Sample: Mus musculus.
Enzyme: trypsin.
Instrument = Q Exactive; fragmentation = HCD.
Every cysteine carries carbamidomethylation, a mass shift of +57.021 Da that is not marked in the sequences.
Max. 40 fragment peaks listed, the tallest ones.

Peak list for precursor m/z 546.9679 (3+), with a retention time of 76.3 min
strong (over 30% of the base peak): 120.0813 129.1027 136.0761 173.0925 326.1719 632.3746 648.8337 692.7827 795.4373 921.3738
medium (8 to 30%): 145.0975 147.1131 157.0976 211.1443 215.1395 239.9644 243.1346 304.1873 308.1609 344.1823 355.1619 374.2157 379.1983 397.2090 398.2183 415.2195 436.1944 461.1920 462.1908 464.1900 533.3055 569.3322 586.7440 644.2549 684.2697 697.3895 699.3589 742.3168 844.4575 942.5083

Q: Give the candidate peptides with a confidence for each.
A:
#1 KLTPEQFYVTREK, 0.99

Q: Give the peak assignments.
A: 120.0813 -> Imm-F, 129.1027 -> y1-18, 136.0761 -> Imm-Y, 147.1131 -> y1, 355.1619 -> internal-PEQ, 398.2183 -> y6^2, 533.3055 -> y4, 569.3322 -> b5, 632.3746 -> y5, 648.8337 -> y10^2, 697.3895 -> b6, 699.3589 -> y11^2, 795.4373 -> y6, 844.4575 -> b7, 942.5083 -> y7

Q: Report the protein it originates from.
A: Methionine-R-sulfoxide reductase B2, mitochondrial (Msrb2, Q78J03), residues 50 to 62.